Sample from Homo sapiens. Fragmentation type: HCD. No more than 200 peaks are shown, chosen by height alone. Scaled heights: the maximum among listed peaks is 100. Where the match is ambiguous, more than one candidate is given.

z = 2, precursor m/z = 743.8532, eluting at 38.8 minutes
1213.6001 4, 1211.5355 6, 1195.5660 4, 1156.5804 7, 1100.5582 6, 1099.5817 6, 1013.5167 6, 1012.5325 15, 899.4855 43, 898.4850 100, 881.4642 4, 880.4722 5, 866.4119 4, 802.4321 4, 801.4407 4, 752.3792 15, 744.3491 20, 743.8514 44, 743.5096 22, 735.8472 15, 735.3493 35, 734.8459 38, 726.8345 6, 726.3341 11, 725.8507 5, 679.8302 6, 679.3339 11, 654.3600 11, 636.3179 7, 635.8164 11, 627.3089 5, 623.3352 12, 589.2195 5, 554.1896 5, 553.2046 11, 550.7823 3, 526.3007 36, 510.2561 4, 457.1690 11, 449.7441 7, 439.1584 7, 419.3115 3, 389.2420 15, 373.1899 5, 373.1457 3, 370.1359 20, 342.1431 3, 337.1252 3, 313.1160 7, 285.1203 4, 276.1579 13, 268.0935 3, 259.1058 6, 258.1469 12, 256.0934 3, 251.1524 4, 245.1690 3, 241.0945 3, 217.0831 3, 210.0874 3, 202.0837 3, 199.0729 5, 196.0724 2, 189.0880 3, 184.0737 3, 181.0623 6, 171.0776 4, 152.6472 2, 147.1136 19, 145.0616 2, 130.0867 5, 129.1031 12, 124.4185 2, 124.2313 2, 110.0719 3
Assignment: ESGGGSNPFQHLEK
Estimated confidence: 0.99
Other possibilities: n/a
Chemical formula: C63H95N19O23
Source protein: Coatomer subunit gamma-1 (COPG1, Q9Y678)
Location: 11-24
Taxon: Homo sapiens
Order not fixed by the main ion series: G5-S6
Annotation:
110.0719,immonium H
129.1031,y1-H2O
130.0867,y1-NH3
145.0616,internal SG
147.1136,y1
184.0737,internal SN-H2O
189.0880,a2
199.0729,b2-H2O
202.0837,internal SN
217.0831,b2
241.0945,internal GSN-H2O
251.1524,internal HL
256.0934,b3-H2O
258.1469,y2-H2O
259.1058,internal GSN
276.1579,y2
313.1160,b4-H2O
370.1359,b5-H2O
373.1899,internal PFQ
389.2420,y3
449.7441,y7++
457.1690,b6-H2O
526.3007,y4
589.2195,b7
623.3352,internal PFQHL
627.3089,y12-NH3++
635.8164,y12++
636.3179,y12++ isotope
654.3600,y5
679.3339,y13++
679.8302,y13++ isotope
734.8459,parent-H2O++
735.3493,parent-H2O++ isotope
735.8472,parent-H2O++ 2nd isotope
743.8514,parent++
744.3491,parent++ isotope
752.3792,internal PFQHLE
801.4407,y6
880.4722,y7-H2O
881.4642,y7-NH3
898.4850,y7
899.4855,y7 isotope
1012.5325,y8
1156.5804,y10
1211.5355,b12
1213.6001,y11